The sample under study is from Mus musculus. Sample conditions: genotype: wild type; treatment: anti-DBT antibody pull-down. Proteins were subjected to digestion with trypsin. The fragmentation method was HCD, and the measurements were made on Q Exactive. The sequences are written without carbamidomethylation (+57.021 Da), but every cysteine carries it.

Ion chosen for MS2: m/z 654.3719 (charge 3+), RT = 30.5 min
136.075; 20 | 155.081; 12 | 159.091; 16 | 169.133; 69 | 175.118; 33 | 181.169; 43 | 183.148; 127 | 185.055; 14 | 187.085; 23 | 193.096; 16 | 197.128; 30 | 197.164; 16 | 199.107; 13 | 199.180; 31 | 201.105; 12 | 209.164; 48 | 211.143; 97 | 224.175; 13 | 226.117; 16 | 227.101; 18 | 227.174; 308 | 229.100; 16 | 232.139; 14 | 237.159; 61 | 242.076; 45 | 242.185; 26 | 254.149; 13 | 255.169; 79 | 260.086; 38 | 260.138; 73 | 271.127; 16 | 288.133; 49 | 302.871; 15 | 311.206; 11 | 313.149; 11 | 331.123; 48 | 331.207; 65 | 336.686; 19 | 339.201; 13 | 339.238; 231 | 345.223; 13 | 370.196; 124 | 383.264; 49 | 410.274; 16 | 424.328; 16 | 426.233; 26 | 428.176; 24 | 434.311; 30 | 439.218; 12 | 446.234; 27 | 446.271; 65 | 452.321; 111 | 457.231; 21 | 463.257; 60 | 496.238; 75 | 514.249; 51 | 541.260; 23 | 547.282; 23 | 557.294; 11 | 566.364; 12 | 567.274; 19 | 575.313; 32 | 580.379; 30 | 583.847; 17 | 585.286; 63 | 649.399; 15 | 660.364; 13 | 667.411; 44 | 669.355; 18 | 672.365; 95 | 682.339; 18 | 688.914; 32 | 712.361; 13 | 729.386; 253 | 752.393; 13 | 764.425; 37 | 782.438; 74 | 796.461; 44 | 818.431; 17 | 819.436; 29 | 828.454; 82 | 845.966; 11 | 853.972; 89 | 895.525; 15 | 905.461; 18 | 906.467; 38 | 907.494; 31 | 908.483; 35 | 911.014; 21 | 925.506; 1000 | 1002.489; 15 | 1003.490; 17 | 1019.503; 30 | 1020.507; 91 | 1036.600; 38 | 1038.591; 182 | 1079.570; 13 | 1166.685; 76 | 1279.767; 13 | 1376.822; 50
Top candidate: (+42.01)-VLDSGAPIKIPVGPETLGR (prob. 0.85)
Precursor mass error: -2.8 ppm
Explained intensity: 76%
Bond coverage: 17 of 18
Source protein: ATP synthase F(1) complex catalytic subunit beta, mitochondrial (Atp5f1b, P56480)
Measured neutral mass: 1960.094 Da
Order not shown by the fragments: V1-L2
Marked peaks: 175.118 y1, 232.139 y2, 345.223 y3, 446.271 y4, 575.313 y5, 672.365 y6, 336.686 y6^2, 729.386 y7, 828.454 y8, 925.506 y9, 463.257 y9^2, 1038.591 y10, 1166.685 y11, 583.847 y11^2, 1279.767 y12, 1376.822 y13, 688.914 y13^2, 796.461 y16^2, 853.972 y17^2, 255.169 b2, 370.196 b3, 457.231 b4, 514.249 b5, 585.286 b6, 682.339 b7, 1036.600 b10, 712.361 y7-NH3, 907.494 y9-H2O, 908.483 y9-NH3, 237.159 b2-H2O, 439.218 b4-H2O, 496.238 b5-H2O, 567.274 b6-H2O, 227.174 a2, 557.294 a6, 155.081 int GP, 169.133 int PV-CO, 183.148 int PI-CO, 197.128 int PV, 199.107 int PE-CO, 211.143 int PI, 226.117 int GAP, 227.101 int PE, 242.076 int DSG-H2O, 242.185 int IK, 254.149 int PVG, 260.086 int DSG, 313.149 int SGAP, 331.123 int DSGA, 339.201 int GAPI, 339.238 int PIK, 410.274 int APIK, 452.321 int PIKI